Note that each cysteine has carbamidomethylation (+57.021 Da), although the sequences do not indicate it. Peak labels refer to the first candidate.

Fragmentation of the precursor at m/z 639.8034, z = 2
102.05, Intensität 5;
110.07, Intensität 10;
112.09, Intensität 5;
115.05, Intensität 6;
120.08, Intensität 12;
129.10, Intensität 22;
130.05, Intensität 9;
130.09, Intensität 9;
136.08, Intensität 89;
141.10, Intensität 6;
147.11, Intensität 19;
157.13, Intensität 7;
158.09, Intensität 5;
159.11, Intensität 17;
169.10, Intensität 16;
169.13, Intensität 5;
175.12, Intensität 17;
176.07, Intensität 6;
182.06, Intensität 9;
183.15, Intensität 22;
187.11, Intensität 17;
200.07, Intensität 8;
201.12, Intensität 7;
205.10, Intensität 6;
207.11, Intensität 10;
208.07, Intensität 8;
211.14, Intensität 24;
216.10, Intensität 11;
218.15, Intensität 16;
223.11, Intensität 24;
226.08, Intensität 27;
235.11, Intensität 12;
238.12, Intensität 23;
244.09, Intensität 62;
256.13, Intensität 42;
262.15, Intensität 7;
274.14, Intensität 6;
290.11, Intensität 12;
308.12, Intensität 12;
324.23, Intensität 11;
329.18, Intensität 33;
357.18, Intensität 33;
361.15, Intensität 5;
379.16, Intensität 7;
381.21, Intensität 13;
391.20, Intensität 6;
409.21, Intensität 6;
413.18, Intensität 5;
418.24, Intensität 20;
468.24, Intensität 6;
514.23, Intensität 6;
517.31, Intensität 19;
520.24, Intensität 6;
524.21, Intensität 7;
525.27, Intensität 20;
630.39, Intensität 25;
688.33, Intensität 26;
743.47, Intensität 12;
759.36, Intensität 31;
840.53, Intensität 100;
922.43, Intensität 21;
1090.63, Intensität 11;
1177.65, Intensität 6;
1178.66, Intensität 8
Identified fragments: y1 at 147.11; y2 at 218.15; y3 at 381.21; y4 at 468.24; y5 at 525.27; y6 at 688.33; y7 at 759.36; y8 at 922.43; b1 at 130.05; b2 at 244.09; b3 at 357.18; b4 at 520.24; y1-18 at 129.10; y1-17 at 130.09; y2-17 at 201.12; b2-18 at 226.08; a1 at 102.05; a2 at 216.10; a3 at 329.18; internal-YA-28 at 207.11; internal-YA at 235.11; internal-YGS-18 at 290.11; internal-YGS at 308.12; internal-AYGS at 379.16; internal-NLY at 391.20; imm(Y) at 136.08
Best hit: (fo)-TNLYAYGSYAK
Match probability: 0.90
PTMs: formylation on the N-terminus; Explained intensity: 49%; Cleavages seen: 10 of 10; Source protein: N-acetyltransferase YedL (L490_3623, A0ABR4RMM7); Position in protein: 356-366; Protein's organism: Bordetella bronchiseptica; Neutral mass: 1277.592 Da

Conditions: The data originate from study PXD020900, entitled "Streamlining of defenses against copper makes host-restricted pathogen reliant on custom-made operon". Material from Bordetella bronchiseptica was analysed. The sample: material: cells; medium: Stainer-Scholte medium. Digestion enzyme: trypsin. What were the spectra measured on? Q Exactive.